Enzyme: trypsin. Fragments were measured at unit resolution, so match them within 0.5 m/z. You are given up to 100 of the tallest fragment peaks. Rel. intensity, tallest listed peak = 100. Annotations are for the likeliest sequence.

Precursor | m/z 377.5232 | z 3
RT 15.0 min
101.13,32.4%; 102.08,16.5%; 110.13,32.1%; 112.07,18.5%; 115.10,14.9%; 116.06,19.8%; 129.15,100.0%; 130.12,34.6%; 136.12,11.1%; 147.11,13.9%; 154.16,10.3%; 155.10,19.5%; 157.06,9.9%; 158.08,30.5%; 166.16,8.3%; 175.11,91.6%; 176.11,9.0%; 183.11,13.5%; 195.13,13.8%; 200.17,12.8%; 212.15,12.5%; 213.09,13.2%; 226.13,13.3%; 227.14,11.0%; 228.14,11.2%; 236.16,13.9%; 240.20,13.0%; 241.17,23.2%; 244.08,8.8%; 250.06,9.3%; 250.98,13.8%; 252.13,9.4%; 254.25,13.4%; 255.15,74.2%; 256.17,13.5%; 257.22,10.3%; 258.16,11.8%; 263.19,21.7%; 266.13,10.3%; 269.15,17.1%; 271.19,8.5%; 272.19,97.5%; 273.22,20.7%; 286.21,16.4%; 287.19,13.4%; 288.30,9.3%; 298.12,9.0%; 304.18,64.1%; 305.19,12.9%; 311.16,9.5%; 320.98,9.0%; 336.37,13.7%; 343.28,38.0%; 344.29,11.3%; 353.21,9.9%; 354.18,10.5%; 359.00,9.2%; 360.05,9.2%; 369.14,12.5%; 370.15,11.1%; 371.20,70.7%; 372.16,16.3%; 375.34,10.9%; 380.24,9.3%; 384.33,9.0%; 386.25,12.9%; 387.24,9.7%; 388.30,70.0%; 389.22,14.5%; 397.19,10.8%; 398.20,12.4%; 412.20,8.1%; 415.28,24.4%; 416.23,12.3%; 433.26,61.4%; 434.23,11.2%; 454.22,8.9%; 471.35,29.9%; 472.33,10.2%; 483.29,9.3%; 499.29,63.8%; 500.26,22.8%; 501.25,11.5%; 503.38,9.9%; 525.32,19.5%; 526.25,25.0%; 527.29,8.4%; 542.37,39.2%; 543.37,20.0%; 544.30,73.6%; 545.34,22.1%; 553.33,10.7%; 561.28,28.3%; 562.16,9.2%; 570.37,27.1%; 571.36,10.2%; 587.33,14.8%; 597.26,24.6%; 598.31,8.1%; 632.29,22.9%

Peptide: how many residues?
Residue count: 9.

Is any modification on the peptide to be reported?
No reportable modification.

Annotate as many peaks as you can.
175.11 [y(1) +R], 304.18 [y(2) +E], 433.26 [y(3) +E], 561.28 [y(4) +Q], 632.29 [y(5) +A], 272.19 [b(2) +DR], 371.20 [b(3) +V], 499.29 [b(4) +Q], 570.37 [b(5) +A], 255.15 [b(2)-17], 353.21 [b(3)-18], 343.28 [a(3)], 372.16 [b(3) 13C], 434.23 [y(3) 13C], 500.26 [b(4) 13C], 562.16 [y(4) 13C], 571.36 [b(5) 13C]

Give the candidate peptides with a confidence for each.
{"DRVQAQEER": "near certain, 99%"}

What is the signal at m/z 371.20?
m/z 371.20 = b(3); the first 3 residues (DRV), charge 1+.

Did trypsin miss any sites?
The enzyme failed to cut after R2, giving a count of 1.

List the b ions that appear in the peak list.
b2, b3, b4 and b5.